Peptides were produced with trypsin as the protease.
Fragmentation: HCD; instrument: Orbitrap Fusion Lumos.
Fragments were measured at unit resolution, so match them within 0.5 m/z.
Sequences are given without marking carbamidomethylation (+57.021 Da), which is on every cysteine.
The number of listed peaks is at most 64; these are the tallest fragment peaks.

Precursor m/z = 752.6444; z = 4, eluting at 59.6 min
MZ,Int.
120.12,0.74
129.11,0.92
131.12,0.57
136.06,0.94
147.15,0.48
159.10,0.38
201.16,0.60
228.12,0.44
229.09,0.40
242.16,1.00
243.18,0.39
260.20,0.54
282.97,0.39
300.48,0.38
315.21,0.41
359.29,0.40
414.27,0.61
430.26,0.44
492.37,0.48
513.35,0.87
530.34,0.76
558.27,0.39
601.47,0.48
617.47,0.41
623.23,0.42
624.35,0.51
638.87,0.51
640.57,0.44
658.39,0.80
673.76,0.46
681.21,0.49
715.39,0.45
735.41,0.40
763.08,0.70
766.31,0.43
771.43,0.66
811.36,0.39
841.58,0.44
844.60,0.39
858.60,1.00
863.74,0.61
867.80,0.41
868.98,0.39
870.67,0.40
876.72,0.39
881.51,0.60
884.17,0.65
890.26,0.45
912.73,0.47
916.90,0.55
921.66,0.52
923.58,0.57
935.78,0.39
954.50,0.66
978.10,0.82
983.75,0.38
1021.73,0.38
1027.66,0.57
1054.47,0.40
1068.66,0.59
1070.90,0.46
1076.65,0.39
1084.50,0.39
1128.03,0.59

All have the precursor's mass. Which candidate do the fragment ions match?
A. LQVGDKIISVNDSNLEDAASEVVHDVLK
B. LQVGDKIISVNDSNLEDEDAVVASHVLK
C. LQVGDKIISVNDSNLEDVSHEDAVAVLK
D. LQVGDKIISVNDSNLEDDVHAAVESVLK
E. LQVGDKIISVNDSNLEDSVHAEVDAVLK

(C)

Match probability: 99%
Fragment ions: 242.16: b(2) | 129.11: y(1)-H2O | 513.35: b(5) | 978.10: y(18)^2 | 763.08: y(14)^2 | 954.50: b(9) | 863.74: y(16)^2 or b(16)^2 | 1128.03: y(21)^2 | 1068.66: y(10) | 1027.66: y(19)^2 | 260.20: y(2) | 147.15: y(1) | 1070.90: y(20)^2 | 715.39: y(7) | 430.26: y(4) | 359.29: y(3) | 844.60: y(8)